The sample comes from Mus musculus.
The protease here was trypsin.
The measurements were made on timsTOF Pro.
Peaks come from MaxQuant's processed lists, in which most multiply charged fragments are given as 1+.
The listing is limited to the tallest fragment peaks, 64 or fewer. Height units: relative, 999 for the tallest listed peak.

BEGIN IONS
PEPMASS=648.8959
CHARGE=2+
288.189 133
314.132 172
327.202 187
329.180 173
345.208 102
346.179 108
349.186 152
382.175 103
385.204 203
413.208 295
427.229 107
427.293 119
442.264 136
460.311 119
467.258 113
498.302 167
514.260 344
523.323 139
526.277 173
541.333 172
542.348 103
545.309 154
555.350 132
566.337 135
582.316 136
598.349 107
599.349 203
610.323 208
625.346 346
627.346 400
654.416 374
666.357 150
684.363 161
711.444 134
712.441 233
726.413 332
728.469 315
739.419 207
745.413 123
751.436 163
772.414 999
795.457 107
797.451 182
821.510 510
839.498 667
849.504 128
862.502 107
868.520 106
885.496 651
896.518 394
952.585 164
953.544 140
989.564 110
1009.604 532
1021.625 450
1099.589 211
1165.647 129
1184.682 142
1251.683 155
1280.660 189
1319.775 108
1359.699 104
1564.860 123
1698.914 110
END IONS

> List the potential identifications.
1. VLITGGLGQLGVGL 99%

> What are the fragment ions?
288.189 y3, 327.202 y4-H2O, 345.208 y4, 427.293 b4, 523.323 b6-H2O, 541.333 b6, 654.416 b7, 711.444 b8, 839.498 b9, 952.585 b10, 953.544 y11-H2O, 1009.604 b11

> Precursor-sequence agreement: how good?
The calculated value is m/z 648.8979, and the resulting error is -3.1 ppm.

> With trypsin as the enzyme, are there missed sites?
There are none.

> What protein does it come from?
L-threonine 3-dehydrogenase, mitochondrial (Tdh, Q8K3F7), residues 58 to 71.